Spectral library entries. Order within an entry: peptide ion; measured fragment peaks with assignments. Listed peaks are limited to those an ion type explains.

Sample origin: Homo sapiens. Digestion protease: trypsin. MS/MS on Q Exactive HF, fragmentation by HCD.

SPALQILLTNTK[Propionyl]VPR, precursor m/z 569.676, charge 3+
157.098	297	a(2)
169.097	122	internal-PA
175.119	395	y(1)
185.093	269	b(2)
197.129	95	internal-VP
199.181	109	internal-IL-28
214.155	106	internal-LQ-28
216.098	115	internal-TN
227.175	93	internal-IL
242.151	270	internal-LQ
255.146	154	y(2)-17
256.129	348	b(3)
272.172	749	y(2)
282.181	102	internal-PAL
328.709	110	y(5)^2
341.221	124	a(4)
355.235	180	internal-LQI
369.215	192	b(4)
371.242	551	y(3)
376.724	144	y(6)-18^2
410.241	299	internal-PALQ
426.275	102	internal-ALQI
427.248	96	y(7)-18^2
480.249	115	b(5)-17
497.272	598	b(5)
555.362	746	y(4)
582.364	137	a(6)
592.349	142	b(6)-18
593.338	103	b(6)-17
610.357	999	b(6)
636.405	136	internal-PALQIL
638.399	88	y(5)-18
656.414	845	y(5)
695.446	81	a(7)
705.430	116	b(7)-18
723.442	572	b(7)
752.437	193	y(6)-18
753.432	280	y(6)-17
770.456	919	y(6)
836.521	148	b(8)
853.492	216	y(7)-18
854.480	419	y(7)-17
871.501	895	y(7)
966.571	259	y(8)-18
984.587	417	y(8)
1079.658	132	y(9)-18
Certainty: 0.90

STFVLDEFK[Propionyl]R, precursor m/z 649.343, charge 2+
120.081	837	Imm-F
158.093	21	y(1)-17
161.092	108	a(2)
171.077	89	b(2)-18
175.120	157	y(1)
185.165	32	internal-VL-28
189.087	110	b(2)
201.124	14	internal-LD-28
213.159	24	internal-VL
219.150	267	internal-FV-28
221.129	30	internal-TF-28
229.118	22	internal-LD
247.145	120	internal-FV
249.123	41	internal-TF
318.146	616	b(3)-18
336.156	258	b(3)
342.214	47	y(2)-17
348.192	23	internal-TFV
359.240	49	y(2)
407.230	64	a(4)
417.214	26	b(4)-18
435.224	100	b(4)
489.279	23	y(3)-17
506.310	134	y(3)
617.337	26	y(4)-18
635.353	315	y(4)
733.346	18	y(5)-17
750.380	662	y(5)
845.450	22	y(6)-18
863.464	999	y(6)
962.534	384	y(7)
1109.600	192	y(8)
Certainty: 0.90